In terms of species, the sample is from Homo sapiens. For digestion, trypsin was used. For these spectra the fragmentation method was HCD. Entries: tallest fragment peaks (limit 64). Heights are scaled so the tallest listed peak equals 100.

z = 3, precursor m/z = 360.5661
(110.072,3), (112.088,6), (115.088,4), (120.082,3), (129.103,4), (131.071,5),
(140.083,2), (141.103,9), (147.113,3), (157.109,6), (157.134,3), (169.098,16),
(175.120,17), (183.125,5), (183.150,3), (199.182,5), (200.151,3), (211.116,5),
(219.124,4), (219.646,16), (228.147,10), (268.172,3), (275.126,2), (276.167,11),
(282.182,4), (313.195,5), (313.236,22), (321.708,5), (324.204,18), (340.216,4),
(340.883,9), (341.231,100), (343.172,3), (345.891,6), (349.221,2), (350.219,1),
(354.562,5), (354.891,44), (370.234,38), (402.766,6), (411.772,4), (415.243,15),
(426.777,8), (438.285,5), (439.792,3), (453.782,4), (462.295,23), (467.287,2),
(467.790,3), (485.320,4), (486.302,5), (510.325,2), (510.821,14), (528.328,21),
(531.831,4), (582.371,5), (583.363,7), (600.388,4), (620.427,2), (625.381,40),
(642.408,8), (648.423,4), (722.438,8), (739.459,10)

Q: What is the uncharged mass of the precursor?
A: Neutral mass: 1078.676 Da; formula: (m/z − 1.00728) × 3.

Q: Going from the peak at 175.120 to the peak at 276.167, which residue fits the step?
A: Measured gap 101.047 versus residue mass 101.048: a match to threonine (T).

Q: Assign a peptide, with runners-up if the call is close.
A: RALPPLRTR, 99%

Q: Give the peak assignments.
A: 175.120 y1, 276.167 y2, 642.408 y5, 321.708 y5 2+, 739.459 y6, 370.234 y6 2+, 426.777 y7 2+, 462.295 y8 2+, 228.147 b2, 341.231 b3, 438.285 b4, 219.646 b4 2+, 268.172 b5 2+, 648.423 b6, 402.766 b7 2+, 157.109 y1-H2O, 415.243 y3-NH3, 528.328 y4-NH3, 625.381 y5-NH3, 313.195 y5-NH3 2+, 722.438 y6-NH3, 453.782 y8-NH3 2+, 324.204 b3-NH3, 200.151 a2, 313.236 a3, 620.427 a6, 354.562 precursor-H2O 3+, 354.891 precursor-NH3 3+, 282.182 int. ALP, 112.088 immonium R-NH3

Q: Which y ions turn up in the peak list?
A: y1, y2, y5, y6, y7 and y8.

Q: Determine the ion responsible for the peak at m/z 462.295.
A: The peak at m/z 462.295 comes from y8 2+, that is, the last 8 residues (ALPPLRTR), charge 2+.